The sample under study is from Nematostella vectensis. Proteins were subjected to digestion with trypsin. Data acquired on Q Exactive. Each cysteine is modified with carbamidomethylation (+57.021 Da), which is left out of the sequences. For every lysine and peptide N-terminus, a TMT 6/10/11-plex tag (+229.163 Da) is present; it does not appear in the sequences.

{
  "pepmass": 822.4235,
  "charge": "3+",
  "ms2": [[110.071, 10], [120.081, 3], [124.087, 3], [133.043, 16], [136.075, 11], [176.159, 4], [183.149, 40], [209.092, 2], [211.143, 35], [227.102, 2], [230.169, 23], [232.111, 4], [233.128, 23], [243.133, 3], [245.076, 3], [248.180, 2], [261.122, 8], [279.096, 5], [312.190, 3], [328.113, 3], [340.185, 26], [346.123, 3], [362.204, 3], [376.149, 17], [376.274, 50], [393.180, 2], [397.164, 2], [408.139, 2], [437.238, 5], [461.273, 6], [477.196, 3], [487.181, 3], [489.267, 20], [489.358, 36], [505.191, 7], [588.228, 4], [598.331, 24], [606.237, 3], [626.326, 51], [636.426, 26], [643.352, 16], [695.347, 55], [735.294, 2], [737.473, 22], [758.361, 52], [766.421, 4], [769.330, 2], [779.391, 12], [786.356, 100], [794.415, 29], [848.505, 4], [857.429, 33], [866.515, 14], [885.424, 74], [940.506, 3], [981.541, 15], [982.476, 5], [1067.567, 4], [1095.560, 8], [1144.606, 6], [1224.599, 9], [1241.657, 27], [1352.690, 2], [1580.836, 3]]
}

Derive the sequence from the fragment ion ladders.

In neutral form, the 3+ precursor at m/z 822.4235 has a mass of 2464.249 Da.

y ladder, read from the C-terminal end, beginning with water plus a proton (19.018):
y1 376.274: +357.256 = K(+229.16)
y2 489.358: +113.084 = L/I
y3 636.426: +147.068 = F
y4 737.473: +101.047 = T
y5 866.515: +129.042 = E
y6 981.541: +115.026 = D
y7 1144.606: +163.065 = Y
y8 1241.657: +97.051 = P
y ion 1580.836: +339.179 = an unresolved gap
From: last y ion; to: whole peptide (MH+); difference: 884.42 = an unresolved gap

b ladder, starting at 1.007 for a proton, read from the N-terminus:
b2 489.267: +488.260 = a gap consistent with C(+57.02) + V, or M + Q, after taking off the terminal +229.16
b3 626.326: +137.059 = H
b4 786.356: +160.030 = C(+57.02)
b5 885.424: +99.068 = V
b6 982.476: +97.052 = P
b7 1095.560: +113.084 = L/I
b8 1224.599: +129.039 = E

These singly charged ions give only part of the sequence: [488.260]HCVPLEPYDETFLK. I and L are not distinguished.

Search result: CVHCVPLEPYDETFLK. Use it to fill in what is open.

- [TMT6plex]-C[Carbamidomethyl]V: calculated 488.262, observed 488.260
The whole peptide comes to 2464.254 Da, against 2464.249 measured.

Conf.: near certain, 99%
Ions assigned:
* 786.356 = b4
* 885.424 = b5
* 758.361 = a4
* 626.326 = b3
* 376.274 = y1
* 183.149 = int(PL-CO)
* 489.358 = y2
* 211.143 = int(PL)
* 857.429 = a5
* 1241.657 = y8
* 340.185 = int(PLE)
* 636.426 = y3
* 598.331 = a3
* 230.169 = intact tag
* 233.128 = int(PY-CO)
* 737.473 = y4
* 489.267 = b2
* 376.149 = int(PYD)
* 133.043 = immonium C(cam)
* 981.541 = y6
* 866.515 = y5
* 136.075 = immonium Y
* 110.071 = immonium H
* 1224.599 = b8
* 1095.560 = b7
* 261.122 = int(PY)
* 505.191 = int(EPYD)
* 1144.606 = y7
* 461.273 = a2
* 279.096 = int(YD)
* 982.476 = b6
* 437.238 = int(PLEP)
* 848.505 = y5-H2O
* 1067.567 = a7
* 120.081 = immonium F
* 245.076 = int(DE)
* 243.133 = int(LE)
* 346.123 = int(DET)
* 328.113 = int(DET-H2O)
* 362.204 = a1
* 606.237 = int(PYDET)
* 1580.836 = y11
* 1352.690 = y9-H2O
* 209.092 = int(EP-H2O)
* 408.139 = int(YDE)
* 397.164 = int(VHC)
* 227.102 = int(EP)